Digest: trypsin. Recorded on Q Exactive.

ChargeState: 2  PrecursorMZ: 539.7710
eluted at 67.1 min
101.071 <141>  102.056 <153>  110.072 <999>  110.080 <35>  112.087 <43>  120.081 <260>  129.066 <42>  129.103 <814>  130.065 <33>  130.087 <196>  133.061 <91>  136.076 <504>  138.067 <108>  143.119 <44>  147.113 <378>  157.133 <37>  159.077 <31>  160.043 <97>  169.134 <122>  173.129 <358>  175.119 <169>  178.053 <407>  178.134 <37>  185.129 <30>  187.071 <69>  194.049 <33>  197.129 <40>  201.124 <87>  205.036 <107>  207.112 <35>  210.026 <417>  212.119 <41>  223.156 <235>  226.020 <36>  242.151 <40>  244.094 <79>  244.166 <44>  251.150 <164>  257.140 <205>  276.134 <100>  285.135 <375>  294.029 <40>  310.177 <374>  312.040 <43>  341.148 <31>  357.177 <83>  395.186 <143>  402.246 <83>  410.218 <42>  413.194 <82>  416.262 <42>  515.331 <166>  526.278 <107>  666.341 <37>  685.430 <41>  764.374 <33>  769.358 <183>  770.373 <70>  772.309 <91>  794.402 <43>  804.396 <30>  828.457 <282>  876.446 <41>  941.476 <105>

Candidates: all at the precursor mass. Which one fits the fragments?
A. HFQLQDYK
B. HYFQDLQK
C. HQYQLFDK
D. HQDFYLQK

Candidate A. Matching the b and y ions to the spectrum gives 9 for A, 2 for B, 2 for C and 2 for D.

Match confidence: 0.99
Marked peaks: 101.071 Imm-Q, 110.072 Imm-H, 120.081 Imm-F, 129.103 y1-18, 130.087 y1-17, 136.076 Imm-Y, 147.113 y1, 242.151 int QL, 244.094 int QD, 257.140 a2, 276.134 int FQ, 285.135 b2, 310.177 y2, 357.177 int LQD, 395.186 b3-18, 413.194 b3, 526.278 b4, 666.341 y5, 769.358 b6, 794.402 y6, 941.476 y7